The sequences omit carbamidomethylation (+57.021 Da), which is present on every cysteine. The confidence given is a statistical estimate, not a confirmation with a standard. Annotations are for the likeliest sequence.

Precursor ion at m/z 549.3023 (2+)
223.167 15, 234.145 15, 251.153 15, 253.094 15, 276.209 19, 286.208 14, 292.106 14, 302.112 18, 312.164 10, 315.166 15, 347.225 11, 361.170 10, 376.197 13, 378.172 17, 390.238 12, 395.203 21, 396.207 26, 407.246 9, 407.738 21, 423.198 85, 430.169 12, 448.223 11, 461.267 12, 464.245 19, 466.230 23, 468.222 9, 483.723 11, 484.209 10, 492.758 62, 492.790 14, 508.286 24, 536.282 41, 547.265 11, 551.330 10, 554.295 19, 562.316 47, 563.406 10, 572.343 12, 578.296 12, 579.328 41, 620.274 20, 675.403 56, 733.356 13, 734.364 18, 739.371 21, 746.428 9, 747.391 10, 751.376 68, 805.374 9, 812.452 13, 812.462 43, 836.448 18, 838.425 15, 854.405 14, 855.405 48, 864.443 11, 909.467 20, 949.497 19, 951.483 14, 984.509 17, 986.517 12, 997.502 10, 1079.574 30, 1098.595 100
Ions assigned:
234.15  y2
315.17  internal NLS
347.23  y3
376.20  b7++
395.20  a4
423.20  b4
461.27  y4
464.25  y8++
492.76  y9++
508.29  a5
536.28  b5
562.32  y5
675.40  y6
733.36  b7-H2O
751.38  b7
812.46  y7
864.44  b8
909.47  y8-H2O
951.48  b9
984.51  y9
Proposed peptide: LGDHITNLSK
P(correct): 99%
Not ruled out: none
Modifications: none
Molecular formula: C47H80N14O16
Error: +2.2 ppm
Backbone bonds with an ion: 9 of 9
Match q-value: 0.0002
Order not shown by the fragments: none

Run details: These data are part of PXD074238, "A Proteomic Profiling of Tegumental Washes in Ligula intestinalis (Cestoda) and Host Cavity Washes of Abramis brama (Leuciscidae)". Digestion enzyme: trypsin. The experiment used timsTOF Pro as its mass spectrometer.